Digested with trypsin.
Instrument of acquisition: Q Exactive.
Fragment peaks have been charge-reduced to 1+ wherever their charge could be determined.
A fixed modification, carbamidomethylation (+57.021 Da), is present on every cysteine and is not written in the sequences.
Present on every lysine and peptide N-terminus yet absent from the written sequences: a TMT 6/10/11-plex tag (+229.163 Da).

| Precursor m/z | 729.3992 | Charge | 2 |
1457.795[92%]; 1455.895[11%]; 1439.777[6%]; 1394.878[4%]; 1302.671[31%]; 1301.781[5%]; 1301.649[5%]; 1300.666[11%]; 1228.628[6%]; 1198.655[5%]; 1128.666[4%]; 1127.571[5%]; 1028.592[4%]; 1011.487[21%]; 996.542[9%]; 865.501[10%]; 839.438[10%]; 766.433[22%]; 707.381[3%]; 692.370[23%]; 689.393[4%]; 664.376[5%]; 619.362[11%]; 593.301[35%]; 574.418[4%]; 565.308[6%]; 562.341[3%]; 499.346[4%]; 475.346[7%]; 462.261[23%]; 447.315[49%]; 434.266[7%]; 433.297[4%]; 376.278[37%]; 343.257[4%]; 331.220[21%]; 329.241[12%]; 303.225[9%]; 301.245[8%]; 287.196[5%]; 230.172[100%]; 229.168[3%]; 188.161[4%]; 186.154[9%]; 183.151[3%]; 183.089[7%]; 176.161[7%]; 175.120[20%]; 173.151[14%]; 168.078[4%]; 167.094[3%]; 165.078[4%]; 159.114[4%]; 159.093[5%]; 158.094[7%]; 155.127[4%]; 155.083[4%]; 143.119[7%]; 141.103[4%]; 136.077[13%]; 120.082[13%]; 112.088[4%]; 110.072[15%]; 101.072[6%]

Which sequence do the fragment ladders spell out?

A precursor at m/z 729.3992 with charge 2+ means a neutral mass of 1456.784 Da.

From a start of water plus a proton (19.018), the y ions read from the C-terminal end:
y1 376.278: +357.260 = K(+229.16)
y2 447.315: +71.037 = A
y3 562.341: +115.026 = D
y4 619.362: +57.021 = G
y5 766.433: +147.071 = F
y6 865.501: +99.068 = V
y7 996.542: +131.041 = M
MH+ exceeds the last y ion by 461.25, corresponding to a gap consistent with M + T, after taking off the terminal +229.16

b series, read from the N-terminus, beginning at a proton (1.007):
b1 331.220: +330.213 = T with the terminal +229.16
b2 462.261: +131.041 = M
b3 593.301: +131.040 = M
b4 692.370: +99.069 = V
b5 839.438: +147.068 = F
b7 1011.487: +172.049 = a gap consistent with D + G
Whole peptide (MH+, less water) minus the last b ion: 428.29 = a gap consistent with A + K(+229.16)

The peptide assignment is TMMVFGDAK, for which the calculated mass is 1456.782 Da.

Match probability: 0.99
Identified fragments:
mz,ion
230.172,whole tag
1457.795,precursor
447.315,y2
376.278,y1
593.301,b3
692.370,b4
462.261,b2
766.433,y5
1011.487,b7
331.220,b1
120.082,immonium F
619.362,y4
865.501,y6
839.438,b5
996.542,y7
303.225,a1
434.266,a2
565.308,a3
664.376,a4
562.341,y3